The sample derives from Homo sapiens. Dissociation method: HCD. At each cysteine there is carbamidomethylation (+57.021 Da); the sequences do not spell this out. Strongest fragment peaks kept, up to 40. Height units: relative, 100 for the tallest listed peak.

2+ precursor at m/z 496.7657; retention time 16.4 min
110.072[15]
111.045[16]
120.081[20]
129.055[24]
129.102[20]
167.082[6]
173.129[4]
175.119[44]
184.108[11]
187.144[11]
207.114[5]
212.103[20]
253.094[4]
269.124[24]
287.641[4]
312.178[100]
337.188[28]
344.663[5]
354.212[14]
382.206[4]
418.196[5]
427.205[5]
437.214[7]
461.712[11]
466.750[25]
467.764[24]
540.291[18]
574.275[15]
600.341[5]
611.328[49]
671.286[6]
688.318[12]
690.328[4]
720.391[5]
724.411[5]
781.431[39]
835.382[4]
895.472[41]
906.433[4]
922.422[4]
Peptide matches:
#1 PNGLAIDHR | very strong
Modified residues: none | Chemical formula: C42H69N15O13 | Calculated monoisotopic mass: 991.5199 Da | Mass error: -3.1 ppm | Bonds covered: 8 of 8 | Protein: Prolow-density lipoprotein receptor-related protein 1 (LRP1, Q07954) | Residues: 2379-2387
Matched peaks: 175.119: y1, 312.178: y2, 427.205: y3, 540.291: y4, 611.328: y5, 724.411: y6, 781.431: y7, 895.472: y8, 212.103: b2, 269.124: b3, 382.206: b4, 184.108: a2, 354.212: a4, 253.094: internal DH, 437.214: internal AIDH, 110.072: imm H